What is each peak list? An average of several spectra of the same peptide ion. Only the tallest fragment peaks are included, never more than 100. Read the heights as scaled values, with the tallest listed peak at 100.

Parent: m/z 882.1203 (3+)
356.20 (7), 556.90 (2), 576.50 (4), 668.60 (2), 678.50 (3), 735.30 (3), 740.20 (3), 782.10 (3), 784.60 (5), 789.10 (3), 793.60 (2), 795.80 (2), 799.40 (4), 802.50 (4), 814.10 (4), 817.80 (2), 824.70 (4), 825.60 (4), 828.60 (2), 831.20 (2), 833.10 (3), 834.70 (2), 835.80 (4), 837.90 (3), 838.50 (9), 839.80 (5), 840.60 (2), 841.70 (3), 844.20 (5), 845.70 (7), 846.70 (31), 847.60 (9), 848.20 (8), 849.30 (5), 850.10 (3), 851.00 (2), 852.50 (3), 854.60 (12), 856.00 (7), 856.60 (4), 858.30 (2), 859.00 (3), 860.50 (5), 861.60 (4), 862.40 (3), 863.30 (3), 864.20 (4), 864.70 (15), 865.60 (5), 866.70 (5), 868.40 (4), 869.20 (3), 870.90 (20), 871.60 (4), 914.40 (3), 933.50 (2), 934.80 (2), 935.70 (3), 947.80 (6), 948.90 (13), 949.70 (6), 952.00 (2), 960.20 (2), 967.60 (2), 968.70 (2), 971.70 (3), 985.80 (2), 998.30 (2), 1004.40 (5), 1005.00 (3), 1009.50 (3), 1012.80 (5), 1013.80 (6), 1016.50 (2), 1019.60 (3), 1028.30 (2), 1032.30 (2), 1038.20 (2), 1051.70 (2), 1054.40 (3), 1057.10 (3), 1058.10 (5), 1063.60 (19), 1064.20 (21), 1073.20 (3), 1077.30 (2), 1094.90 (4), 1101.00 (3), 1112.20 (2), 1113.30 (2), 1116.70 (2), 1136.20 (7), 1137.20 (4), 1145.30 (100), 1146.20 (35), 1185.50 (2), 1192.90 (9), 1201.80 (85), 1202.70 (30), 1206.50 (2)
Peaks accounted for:
948.90 y16++
1063.60 y18++ +TQ
1145.30 y19++ +Y
1201.80 y20++ +I
356.20 b3 +NQI
838.50 y7-NH3 or y21-H2O+++
1192.90 b20++ or y20-H2O++
Putative peptide: NQIYTQLSEVDQIKEDLTEHIK
Certainty: 0.99
Mods: none
Chemical formula: C115H186N30O41
Share of listed intensity explained: 34%
Backbone bonds with an ion: 4 of 21
Residues the ladder does not order: N1-Q2, T5-Q6, L7-K22

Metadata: organism=Rattus norvegicus. Fragmentation | CID. Low-resolution MS/MS; allow 0.5 m/z on fragment masses.